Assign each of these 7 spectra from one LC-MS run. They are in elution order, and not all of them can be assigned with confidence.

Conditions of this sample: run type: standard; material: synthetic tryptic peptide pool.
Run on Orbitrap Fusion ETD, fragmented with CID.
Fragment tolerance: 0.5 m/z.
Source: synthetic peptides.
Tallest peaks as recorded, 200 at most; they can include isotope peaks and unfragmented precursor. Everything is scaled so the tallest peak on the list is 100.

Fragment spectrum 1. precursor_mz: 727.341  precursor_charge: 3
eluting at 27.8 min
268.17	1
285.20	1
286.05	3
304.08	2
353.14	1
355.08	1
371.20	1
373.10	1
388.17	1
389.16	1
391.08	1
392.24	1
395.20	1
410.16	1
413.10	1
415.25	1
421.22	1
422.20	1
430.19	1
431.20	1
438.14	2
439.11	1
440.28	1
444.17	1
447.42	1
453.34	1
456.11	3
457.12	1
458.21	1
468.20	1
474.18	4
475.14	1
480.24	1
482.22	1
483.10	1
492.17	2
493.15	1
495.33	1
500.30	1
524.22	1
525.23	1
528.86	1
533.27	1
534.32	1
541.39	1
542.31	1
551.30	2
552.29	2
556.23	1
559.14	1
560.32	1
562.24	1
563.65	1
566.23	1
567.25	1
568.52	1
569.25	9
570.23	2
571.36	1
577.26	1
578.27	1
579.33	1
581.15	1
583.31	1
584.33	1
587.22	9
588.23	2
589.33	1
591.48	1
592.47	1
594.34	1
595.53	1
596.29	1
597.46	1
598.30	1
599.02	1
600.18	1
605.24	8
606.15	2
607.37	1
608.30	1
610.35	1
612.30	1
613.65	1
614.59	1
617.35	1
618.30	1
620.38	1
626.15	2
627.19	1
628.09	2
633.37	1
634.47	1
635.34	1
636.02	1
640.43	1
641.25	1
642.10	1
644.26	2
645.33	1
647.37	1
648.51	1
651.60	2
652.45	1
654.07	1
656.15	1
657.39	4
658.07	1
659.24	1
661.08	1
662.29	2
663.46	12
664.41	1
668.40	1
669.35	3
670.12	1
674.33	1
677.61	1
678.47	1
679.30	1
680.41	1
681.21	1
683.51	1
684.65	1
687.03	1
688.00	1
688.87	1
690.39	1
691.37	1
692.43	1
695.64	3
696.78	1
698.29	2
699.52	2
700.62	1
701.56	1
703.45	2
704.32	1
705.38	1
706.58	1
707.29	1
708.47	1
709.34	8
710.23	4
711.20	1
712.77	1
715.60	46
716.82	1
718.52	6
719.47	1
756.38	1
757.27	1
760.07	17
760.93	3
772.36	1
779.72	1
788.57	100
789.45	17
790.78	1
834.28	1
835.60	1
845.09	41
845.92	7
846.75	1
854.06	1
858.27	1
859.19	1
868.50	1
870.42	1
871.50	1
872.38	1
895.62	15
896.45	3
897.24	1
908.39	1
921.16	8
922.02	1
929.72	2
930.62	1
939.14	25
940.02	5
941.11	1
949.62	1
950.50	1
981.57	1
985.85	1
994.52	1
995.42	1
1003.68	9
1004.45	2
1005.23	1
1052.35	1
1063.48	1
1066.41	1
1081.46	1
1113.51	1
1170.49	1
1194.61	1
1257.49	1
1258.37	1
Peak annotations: y12^2+ at 760.07; y13^2+ at 788.57; y14^2+ at 845.09; y15^2+ at 895.62; b5 at 492.17; b6 at 605.24; b7 at 662.29; b13^2+ at 657.39; b5-H2O at 474.18; b6-H2O at 587.22; y17-H2O^3+ or b18-H2O^3+ at 663.46; y16^2+ or b17^2+ at 939.14; y17^2+ or b18^2+ at 1003.68; b5-H2O M+1 at 475.14; b5 M+1 at 493.15; b6-H2O M+1 at 588.23; b6 M+1 at 606.15
Top hit: SSESTLGPQALELEHC(+57.02)HER
Est. probability: 0.90
Molecular formula: C89H142N28O34S; Matched intensity: 50%

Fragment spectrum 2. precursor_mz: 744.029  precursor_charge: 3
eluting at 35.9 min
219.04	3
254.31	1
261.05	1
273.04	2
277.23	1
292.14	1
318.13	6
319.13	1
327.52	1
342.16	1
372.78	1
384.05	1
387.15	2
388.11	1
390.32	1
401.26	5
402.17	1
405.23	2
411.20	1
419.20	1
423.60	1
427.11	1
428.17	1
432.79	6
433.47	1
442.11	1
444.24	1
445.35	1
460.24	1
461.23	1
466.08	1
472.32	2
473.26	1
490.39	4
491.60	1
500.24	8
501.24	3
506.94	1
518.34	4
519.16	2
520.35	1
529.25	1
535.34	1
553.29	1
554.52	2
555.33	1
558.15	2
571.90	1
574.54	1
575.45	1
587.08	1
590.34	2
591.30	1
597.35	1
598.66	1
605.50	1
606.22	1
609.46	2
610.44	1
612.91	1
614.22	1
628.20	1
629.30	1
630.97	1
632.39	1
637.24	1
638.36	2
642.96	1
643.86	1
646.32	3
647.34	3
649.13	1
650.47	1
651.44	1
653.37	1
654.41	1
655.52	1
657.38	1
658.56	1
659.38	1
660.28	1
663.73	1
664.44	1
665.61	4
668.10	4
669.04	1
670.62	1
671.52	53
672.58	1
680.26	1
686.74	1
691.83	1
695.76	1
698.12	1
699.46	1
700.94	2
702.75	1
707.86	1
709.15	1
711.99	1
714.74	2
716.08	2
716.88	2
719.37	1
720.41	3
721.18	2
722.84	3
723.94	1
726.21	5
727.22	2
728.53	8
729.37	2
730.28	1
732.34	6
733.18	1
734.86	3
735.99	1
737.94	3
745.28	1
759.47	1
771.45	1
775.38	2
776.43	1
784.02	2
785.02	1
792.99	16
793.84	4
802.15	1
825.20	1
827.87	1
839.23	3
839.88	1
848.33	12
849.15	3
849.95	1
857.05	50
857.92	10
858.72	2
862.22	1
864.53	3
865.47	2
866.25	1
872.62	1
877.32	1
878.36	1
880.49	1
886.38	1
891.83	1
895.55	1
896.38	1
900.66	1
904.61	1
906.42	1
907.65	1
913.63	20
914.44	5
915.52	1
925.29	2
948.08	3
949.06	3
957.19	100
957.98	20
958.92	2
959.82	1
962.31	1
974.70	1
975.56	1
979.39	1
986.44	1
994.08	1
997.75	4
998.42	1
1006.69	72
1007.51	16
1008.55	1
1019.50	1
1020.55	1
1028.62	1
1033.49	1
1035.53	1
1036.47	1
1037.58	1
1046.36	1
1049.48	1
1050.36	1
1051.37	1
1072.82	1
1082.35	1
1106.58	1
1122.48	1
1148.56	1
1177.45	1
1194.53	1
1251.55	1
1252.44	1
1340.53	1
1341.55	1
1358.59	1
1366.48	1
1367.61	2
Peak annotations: y7 at 864.53; y7^2+ at 432.79; y12^2+ at 728.53; y13^2+ at 792.99; y14^2+ at 857.05; y15^2+ at 913.63; y15^3+ at 609.46; y16^2+ at 957.19; y16^3+ at 638.36; y17^2+ at 1006.69; y17^3+ at 671.52; b2 at 219.04; b3 at 318.13; b5 at 518.34; b6 at 646.32; b13^2+ at 732.34; y16-H2O^2+ at 948.08; b4-H2O at 387.15; b5-H2O at 500.24; y14-NH3^2+ or y14-H2O^2+ at 848.33; b4-H2O M+1 at 388.11; b5-H2O M+1 at 501.24; b5 M+1 at 519.16; y7 M+1 at 865.47
Top hit: AFVSIQEEM(+15.99)AEDPLTYKSR
Est. probability: 0.99
Molecular formula: C97H152N24O34S; Matched intensity: 62%

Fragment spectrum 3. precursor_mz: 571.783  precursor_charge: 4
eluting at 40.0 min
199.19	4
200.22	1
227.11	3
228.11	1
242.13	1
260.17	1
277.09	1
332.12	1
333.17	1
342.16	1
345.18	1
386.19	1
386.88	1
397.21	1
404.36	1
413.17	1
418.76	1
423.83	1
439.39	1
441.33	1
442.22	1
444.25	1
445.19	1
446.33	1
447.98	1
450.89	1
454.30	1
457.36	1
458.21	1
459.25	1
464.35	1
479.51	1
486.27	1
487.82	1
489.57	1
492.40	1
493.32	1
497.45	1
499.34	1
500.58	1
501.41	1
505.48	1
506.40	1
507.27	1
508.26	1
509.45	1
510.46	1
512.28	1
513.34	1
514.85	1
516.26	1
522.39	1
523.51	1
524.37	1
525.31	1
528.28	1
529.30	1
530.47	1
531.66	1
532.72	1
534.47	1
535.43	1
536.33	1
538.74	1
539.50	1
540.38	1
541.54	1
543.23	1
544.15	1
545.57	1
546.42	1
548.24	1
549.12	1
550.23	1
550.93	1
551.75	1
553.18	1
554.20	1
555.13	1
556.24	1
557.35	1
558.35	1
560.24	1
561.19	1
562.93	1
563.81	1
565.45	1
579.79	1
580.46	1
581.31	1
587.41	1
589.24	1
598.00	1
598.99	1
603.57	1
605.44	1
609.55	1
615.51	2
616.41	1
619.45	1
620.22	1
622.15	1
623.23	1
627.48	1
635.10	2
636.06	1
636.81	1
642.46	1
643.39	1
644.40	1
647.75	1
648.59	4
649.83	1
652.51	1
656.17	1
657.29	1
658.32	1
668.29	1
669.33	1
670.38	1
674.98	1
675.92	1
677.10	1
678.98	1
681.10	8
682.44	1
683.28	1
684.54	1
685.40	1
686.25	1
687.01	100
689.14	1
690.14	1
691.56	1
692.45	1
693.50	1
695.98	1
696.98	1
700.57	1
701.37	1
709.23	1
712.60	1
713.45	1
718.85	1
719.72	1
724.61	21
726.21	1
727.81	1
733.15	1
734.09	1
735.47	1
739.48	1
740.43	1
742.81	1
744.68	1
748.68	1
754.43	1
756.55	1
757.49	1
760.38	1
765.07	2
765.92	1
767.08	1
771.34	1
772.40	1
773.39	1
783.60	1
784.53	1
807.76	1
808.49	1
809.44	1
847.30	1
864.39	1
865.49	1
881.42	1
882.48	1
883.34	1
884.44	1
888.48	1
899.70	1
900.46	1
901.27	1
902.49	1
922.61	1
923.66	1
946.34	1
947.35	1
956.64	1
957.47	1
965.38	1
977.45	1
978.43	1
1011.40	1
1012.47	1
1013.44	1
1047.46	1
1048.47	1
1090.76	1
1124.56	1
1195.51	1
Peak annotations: y16^3+ at 648.59; y18^3+ at 724.61; b2 at 227.11; y17^3+ or y11-H2O^2+ at 687.01
Top hit: IIDVNDHSPVFFENEMHLK
Est. probability: 0.90
Molecular formula: C103H154N26O31S; Matched intensity: 65%

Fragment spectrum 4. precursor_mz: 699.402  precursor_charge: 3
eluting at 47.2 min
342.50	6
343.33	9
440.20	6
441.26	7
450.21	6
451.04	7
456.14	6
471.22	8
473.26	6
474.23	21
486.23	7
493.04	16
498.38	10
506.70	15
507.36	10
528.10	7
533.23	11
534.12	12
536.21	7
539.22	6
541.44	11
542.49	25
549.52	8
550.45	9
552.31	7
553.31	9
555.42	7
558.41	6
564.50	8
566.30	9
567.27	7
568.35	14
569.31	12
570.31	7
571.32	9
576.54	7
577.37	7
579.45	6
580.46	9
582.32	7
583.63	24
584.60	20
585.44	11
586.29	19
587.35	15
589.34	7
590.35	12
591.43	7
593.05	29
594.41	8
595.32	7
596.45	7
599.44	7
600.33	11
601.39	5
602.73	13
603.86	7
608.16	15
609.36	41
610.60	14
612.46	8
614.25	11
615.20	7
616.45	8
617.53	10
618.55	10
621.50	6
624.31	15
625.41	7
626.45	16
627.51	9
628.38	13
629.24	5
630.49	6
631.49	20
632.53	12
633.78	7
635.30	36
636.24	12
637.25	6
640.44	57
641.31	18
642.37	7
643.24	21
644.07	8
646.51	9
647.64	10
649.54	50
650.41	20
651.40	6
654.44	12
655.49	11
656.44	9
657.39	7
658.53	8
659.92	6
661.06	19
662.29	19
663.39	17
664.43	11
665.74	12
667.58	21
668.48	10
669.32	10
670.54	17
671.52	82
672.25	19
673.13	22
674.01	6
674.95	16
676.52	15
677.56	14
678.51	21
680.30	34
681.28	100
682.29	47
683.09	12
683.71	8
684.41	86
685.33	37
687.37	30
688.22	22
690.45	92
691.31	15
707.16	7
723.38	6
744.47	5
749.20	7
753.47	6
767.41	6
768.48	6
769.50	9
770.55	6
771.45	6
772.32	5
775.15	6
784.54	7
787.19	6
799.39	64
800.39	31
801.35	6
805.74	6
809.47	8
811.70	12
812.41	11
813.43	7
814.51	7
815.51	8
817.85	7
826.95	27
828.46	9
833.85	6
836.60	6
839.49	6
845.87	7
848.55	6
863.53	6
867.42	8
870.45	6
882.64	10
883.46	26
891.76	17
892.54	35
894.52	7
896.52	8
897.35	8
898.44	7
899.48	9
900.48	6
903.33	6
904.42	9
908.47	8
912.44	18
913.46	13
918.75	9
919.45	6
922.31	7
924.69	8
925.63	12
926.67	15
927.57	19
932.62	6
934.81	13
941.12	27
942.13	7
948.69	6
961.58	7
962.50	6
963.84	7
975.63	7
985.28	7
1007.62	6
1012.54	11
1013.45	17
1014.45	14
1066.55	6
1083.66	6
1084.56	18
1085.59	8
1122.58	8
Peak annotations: y4 at 474.23; y6 at 684.41; y7 at 799.39; y8 at 912.44; y9 at 1013.45; y10 at 1084.56; b8 at 899.48; b9 at 1012.54; b10 at 1083.66; b10^2+ at 542.49; b11^2+ at 593.05; b12-H2O^2+ at 640.44; b12^2+ or b6 at 649.54; y6 M+1 at 685.33; y7 M+1 at 800.39; b8 M+1 at 900.48; y8 M+1 at 913.46; y10 M+1 at 1085.59
Top hit: LSIPHTHLLATLDPLALDR
Est. probability: 0.99
Molecular formula: C95H158N26O27; Matched intensity: 18%

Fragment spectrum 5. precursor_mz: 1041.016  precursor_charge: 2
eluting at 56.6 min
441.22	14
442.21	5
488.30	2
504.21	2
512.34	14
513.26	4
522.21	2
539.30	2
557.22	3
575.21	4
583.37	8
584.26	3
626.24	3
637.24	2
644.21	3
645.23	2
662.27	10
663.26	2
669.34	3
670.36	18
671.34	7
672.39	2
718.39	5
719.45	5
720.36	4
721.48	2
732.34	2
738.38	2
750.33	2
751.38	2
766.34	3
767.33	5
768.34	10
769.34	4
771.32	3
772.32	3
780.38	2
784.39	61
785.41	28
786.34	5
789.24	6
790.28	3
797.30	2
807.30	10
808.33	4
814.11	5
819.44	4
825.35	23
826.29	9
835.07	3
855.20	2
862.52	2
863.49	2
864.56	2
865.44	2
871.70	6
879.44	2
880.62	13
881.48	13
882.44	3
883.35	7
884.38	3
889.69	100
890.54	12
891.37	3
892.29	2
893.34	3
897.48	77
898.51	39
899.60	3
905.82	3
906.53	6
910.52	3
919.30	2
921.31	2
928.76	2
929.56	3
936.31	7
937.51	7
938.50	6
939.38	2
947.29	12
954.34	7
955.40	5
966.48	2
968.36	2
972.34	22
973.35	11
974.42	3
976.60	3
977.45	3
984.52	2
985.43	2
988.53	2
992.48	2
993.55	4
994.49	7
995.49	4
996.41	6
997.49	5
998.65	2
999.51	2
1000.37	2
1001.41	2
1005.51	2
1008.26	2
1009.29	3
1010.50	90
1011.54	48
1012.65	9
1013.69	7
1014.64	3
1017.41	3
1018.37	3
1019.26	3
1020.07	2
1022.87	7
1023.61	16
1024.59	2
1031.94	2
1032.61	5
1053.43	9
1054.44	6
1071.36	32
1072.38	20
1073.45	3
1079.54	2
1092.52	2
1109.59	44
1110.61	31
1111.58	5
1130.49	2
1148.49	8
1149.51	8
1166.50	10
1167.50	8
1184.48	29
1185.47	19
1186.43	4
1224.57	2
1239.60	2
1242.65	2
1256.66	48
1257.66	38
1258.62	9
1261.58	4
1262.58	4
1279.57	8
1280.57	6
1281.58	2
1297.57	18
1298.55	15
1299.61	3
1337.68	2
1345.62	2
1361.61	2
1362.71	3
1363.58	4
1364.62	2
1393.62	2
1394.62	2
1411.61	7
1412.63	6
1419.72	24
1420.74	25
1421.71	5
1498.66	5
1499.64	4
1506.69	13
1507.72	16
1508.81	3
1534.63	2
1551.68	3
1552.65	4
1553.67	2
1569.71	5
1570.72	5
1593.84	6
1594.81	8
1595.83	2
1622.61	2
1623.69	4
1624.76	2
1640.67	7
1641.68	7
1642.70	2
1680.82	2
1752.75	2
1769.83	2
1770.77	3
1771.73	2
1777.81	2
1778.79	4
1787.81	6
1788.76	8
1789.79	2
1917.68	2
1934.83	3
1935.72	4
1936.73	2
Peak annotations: y3 at 441.22; y4 at 512.34; y5 at 583.37; y6 at 670.36; y7 at 784.39; y8 at 897.48; y9 at 1010.50; y10 at 1109.59; y11 at 1256.66; y12 at 1419.72; y13 at 1506.69; y14 at 1593.84; y16 at 1777.81; y16^2+ at 889.69; b6 at 575.21; b7 at 662.27; b8 at 825.35; b9 at 972.34; b10 at 1071.36; b11 at 1184.48; b12 at 1297.57; b13 at 1411.61; b14 at 1498.66; b15 at 1569.71; b16 at 1640.67; b17 at 1787.81; b18 at 1934.83; y7-H2O at 766.34; y7-NH3 at 767.33; y9-NH3 at 993.55; y16-H2O^2+ at 880.62; b6-H2O at 557.22; b7-H2O at 644.21; b8-H2O at 807.30; b9-H2O at 954.34; b10-H2O at 1053.43; b11-H2O at 1166.50; b12-H2O at 1279.57; b13-NH3 at 1394.62; b15-H2O at 1551.68; b15-NH3 at 1552.65; b16-NH3 at 1623.69; b17-NH3 at 1770.77; y3 M+1 at 442.21; y4 M+1 at 513.26; y5 M+1 at 584.26; b7 M+1 at 663.26; y6 M+1 at 671.34; y7 M+1 at 785.41; b8-H2O M+1 at 808.33; b8 M+1 at 826.29; y8 M+1 at 898.51; b9-H2O M+1 at 955.40; b9 M+1 at 973.35; y9 M+1 at 1011.54; b10-H2O M+1 at 1054.44; b10 M+1 at 1072.38; y10 M+1 at 1110.61; b11-H2O M+1 at 1167.50; b11 M+1 at 1185.47; y11 M+1 at 1257.66; b12-H2O M+1 at 1280.57; b12 M+1 at 1298.55; b13 M+1 at 1412.63; y12 M+1 at 1420.74; b14 M+1 at 1499.64; b15-NH3 M+1 at 1553.67; b15 M+1 at 1570.72; b16-NH3 M+1 at 1624.76; b16 M+1 at 1641.68; b17-NH3 M+1 at 1771.73; b17 M+1 at 1788.76; b18 M+1 at 1935.72
Top hit: STDPSSSYFVILNSAAFFK
Est. probability: 0.99
Molecular formula: C97H141N21O30; Matched intensity: 71%

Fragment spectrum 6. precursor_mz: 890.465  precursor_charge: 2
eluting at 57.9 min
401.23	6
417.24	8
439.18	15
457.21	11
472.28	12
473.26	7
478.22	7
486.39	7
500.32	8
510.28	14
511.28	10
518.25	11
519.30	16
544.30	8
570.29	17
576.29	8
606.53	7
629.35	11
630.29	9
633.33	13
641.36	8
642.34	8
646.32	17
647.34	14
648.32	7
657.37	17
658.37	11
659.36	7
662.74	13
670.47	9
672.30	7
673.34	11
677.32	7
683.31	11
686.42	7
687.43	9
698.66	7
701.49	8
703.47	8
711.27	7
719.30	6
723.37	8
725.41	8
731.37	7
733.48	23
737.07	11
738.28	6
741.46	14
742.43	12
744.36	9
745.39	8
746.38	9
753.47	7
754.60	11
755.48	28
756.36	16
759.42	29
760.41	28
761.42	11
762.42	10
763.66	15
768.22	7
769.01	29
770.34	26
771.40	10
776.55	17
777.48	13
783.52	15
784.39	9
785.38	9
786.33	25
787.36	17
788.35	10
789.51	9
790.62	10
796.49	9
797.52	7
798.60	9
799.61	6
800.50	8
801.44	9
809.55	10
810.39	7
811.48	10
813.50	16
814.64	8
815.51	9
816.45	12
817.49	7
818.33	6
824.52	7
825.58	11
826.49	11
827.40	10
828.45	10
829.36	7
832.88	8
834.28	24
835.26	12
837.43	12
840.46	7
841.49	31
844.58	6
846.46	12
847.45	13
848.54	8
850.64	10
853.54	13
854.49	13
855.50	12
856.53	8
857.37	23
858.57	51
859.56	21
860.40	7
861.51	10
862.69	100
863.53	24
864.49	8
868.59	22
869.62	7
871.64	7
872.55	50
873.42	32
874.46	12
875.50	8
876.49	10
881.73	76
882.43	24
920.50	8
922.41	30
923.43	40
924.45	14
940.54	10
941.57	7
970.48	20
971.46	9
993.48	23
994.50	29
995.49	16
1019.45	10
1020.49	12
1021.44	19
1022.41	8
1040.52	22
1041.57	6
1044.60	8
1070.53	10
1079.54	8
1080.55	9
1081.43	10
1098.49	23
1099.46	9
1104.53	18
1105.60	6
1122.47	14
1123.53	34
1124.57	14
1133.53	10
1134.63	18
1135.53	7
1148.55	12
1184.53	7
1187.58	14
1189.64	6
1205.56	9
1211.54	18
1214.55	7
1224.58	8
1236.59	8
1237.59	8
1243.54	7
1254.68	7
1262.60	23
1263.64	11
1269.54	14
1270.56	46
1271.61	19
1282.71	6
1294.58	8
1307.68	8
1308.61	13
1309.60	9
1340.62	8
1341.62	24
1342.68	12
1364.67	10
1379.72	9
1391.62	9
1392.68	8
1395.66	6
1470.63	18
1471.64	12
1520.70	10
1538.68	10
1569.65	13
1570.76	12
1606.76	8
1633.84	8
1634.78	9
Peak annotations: none
Top hit: none found

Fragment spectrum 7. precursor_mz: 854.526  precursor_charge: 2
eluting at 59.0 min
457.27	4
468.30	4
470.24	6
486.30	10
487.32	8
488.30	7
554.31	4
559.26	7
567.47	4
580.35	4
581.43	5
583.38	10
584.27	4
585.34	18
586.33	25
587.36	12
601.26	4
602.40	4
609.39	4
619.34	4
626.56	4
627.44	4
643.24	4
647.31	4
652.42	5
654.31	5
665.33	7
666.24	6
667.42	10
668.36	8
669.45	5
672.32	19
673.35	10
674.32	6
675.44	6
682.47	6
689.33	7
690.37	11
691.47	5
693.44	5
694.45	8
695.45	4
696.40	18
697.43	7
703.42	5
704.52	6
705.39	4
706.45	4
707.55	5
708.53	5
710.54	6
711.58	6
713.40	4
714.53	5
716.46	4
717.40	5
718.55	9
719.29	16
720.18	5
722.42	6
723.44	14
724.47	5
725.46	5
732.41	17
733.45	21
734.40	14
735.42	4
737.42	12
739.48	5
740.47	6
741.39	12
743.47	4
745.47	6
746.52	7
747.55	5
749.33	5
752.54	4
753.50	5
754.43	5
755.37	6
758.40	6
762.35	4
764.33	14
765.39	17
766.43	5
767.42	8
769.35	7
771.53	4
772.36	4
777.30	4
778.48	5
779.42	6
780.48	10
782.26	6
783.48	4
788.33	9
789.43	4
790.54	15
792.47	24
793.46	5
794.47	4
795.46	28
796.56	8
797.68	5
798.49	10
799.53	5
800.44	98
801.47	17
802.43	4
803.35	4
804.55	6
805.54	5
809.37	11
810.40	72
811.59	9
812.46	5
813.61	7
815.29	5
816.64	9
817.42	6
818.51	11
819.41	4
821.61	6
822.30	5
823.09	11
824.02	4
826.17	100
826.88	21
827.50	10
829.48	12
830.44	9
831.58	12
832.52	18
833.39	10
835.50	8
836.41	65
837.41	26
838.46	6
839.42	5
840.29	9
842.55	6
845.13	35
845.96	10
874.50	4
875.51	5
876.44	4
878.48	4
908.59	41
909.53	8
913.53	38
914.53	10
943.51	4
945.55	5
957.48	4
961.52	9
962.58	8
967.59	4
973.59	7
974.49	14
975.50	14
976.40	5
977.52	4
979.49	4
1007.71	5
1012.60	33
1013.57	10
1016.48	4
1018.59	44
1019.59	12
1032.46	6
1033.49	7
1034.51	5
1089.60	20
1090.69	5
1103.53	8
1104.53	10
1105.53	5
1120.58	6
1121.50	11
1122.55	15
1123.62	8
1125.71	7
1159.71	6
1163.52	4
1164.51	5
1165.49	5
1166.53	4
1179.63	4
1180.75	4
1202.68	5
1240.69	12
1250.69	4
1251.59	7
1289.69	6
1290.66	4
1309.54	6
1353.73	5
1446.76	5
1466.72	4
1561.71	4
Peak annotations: y6 at 713.40; y9 at 1012.60; y10 at 1125.71; y11 at 1240.69; b5 at 468.30; b6 at 583.38; b7 at 696.40; b8 at 810.40; y7-NH3 at 767.42; b8-H2O at 792.47; prec-H2O^2+ at 845.13; b6 M+1 at 584.27; b7 M+1 at 697.43; b8 M+1 at 811.59; y9 M+1 at 1013.57
Top hit: LAGLLDLNNAILQLVK
Est. probability: 0.85
Molecular formula: C78H138N20O22; Matched intensity: 13%